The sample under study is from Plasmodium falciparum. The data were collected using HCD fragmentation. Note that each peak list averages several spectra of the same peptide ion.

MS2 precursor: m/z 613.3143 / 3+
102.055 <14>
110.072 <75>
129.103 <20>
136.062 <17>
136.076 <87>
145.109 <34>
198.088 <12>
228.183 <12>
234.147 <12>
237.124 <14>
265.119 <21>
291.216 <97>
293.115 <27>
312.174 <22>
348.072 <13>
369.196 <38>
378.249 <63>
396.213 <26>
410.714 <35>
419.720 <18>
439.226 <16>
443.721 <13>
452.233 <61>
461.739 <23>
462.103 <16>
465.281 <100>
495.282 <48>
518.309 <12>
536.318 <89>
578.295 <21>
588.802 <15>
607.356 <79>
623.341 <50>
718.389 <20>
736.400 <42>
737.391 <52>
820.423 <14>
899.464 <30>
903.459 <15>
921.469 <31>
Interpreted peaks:
465.28: y3
291.22: y1
536.32: y4
136.08: imm. Y
607.36: y5
110.07: imm. H
378.25: y2
737.39: b5
623.34: b4
495.28: b3
736.40: y6
369.20: b5²⁺
410.71: b6-H2O²⁺
145.11: whole tag
921.47: b7-H2O
899.46: y7
293.12: internal-YE
396.21: b2
312.17: b4²⁺
265.12: internal-TY
718.39: y6-H2O
419.72: b6²⁺
820.42: b6-H2O
237.12: internal-TY-CO
102.06: imm. E
518.31: y4-H2O
Potential peptides:
1) [+144.1021]-HNVQNTTYEAASSK[+144.1021], 99%
Elemental formula: C72[13C]6H124N22[15N]2O27
Calculated monoisotopic mass: 1836.9210 Da
Backbone bonds with an ion: 12 of 13